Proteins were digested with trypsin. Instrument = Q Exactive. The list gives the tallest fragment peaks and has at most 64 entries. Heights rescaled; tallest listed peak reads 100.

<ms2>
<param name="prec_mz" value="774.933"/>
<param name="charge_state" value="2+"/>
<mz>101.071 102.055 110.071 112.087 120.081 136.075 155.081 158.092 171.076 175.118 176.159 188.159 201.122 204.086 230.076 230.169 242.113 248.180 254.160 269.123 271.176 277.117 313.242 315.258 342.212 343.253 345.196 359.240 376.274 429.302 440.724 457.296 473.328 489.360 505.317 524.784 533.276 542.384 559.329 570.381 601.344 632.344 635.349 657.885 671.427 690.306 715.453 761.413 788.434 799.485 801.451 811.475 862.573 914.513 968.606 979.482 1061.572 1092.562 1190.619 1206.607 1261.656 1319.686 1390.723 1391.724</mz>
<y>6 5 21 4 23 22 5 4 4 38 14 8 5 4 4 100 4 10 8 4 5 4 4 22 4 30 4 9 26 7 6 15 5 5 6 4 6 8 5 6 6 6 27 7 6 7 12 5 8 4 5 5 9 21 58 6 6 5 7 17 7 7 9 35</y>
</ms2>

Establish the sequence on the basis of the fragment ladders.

The precursor's neutral mass is 1547.851 Da, given m/z 774.933 and charge 2+.

Beginning at water plus a proton (19.018), read the y ions from the C-terminus:
y1 175.118: +156.100 = R
y3 359.240: +184.122 = a gap, perhaps A + L/I
y5 635.349: +276.109 = a gap, perhaps E + F
y? 979.482: +344.133 = an open gap
y? 1092.562: +113.080 = L/I
y? 1206.607: +114.045 = N
From the final y ion to the whole peptide (MH+): 342.25 = L/I with the terminal +229.16

From the N-terminus, the b series, with one proton (1.007) as its origin:
b1 343.253: +342.246 = L/I with the terminal +229.16
b2 457.296: +114.043 = N
b3 570.381: +113.085 = L/I
b4 671.427: +101.046 = T
b5 799.485: +128.058 = Q
b6 914.513: +115.028 = D
b7 1061.572: +147.059 = F
b8 1190.619: +129.047 = E
b9 1261.656: +71.037 = A
Subtract the last b ion from the whole peptide (MH+, less water): 269.19 = a gap, perhaps L/I + R

Joining the ladders at b 1261.656 and y 175.118: 113.09 = L/I

The matched peptide reads (tmt)-INITQDFEAIR and has a calculated mass of 1547.851 Da. The masses do not tell L from I, so that choice is not read from the ladders.

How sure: 99%
Annotated peaks: 101.071 [imm. Q]; 102.055 [imm. E]; 112.087 [imm. R-17]; 120.081 [imm. F]; 158.092 [y1-17]; 175.118 [y1]; 230.169 [intact tag]; 271.176 [y2-17]; 315.258 [a1]; 342.212 [y3-17]; 343.253 [b1]; 359.240 [y3]; 429.302 [a2]; 457.296 [b2]; 542.384 [a3]; 570.381 [b3]; 635.349 [y5]; 671.427 [b4]; 799.485 [b5]; 914.513 [b6]; 979.482 [y8]; 1061.572 [b7]; 1092.562 [y9]; 1190.619 [b8]; 1206.607 [y10]; 1261.656 [b9]